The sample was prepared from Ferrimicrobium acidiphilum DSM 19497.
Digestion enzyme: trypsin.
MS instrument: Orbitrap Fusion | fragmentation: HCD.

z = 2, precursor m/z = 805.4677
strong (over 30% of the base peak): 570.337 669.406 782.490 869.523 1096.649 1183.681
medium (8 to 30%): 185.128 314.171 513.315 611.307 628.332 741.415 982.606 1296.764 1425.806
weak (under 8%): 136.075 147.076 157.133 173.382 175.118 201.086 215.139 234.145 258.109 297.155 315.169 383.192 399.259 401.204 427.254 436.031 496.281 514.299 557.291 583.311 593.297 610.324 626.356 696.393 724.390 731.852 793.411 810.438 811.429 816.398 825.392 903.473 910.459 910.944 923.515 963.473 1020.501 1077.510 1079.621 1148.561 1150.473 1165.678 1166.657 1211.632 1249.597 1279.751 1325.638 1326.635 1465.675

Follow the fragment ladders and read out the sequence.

A neutral mass of 1608.921 Da follows from the precursor at m/z 805.4677 with charge 2+.

Reading the y ions from the C-terminus, with water plus a proton (19.018) as the start:
y1 175.118: +156.100 = R
y ion 513.315: +338.197 = an open gap
y ion 570.337: +57.022 = G
y ion 669.406: +99.069 = V
y ion 782.490: +113.084 = L/I
y ion 869.523: +87.033 = S
y ion 982.606: +113.083 = L/I
y ion 1096.649: +114.043 = N
y ion 1183.681: +87.032 = S
y ion 1296.764: +113.083 = L/I
y ion 1425.806: +129.042 = E
Step from the last y ion to MH+: 184.12 = a mass that would fit A + L/I

Stepping through the b ions from the N-terminus, beginning from a proton (1.007):
b2 185.128: +184.121 = a mass that would fit A + L/I
b3 314.171: +129.043 = E
b4 427.254: +113.083 = L/I
b6 628.332: +201.078 = a mass that would fit N + S
b7 741.415: +113.083 = L/I

So far the sequence reads [184.121 Da]ELSNLSLVG[338.197 Da]R, with masses in place of the unread parts. Mass does not tell L from I, so L stands for either.

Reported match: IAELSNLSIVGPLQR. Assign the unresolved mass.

IA weighs 184.121, for the gap of 184.121.
PLQ weighs 338.195, for the gap of 338.197.
Peptide mass: 1608.920 Da (calculated).

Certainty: 0.99
Ions assigned: y1 = 175.118; y4 = 513.315; y5 = 570.337; y6 = 669.406; y7 = 782.490; y8 = 869.523; y9 = 982.606; y10 = 1096.649; y11 = 1183.681; y12 = 1296.764; y13 = 1425.806; b2 = 185.128; b3 = 314.171; b4 = 427.254; b6 = 628.332; b7 = 741.415; y11-H2O = 1165.678; y11-NH3 = 1166.657; b5-H2O = 496.281; b6-H2O = 610.324; b6-NH3 = 611.307; b7-NH3 = 724.390; b8-H2O = 810.438; b9-H2O = 923.515; a2 = 157.133; a4 = 399.259; int AE = 201.086; int LSN-H2O = 297.155; int LSN = 315.169; int AELS = 401.204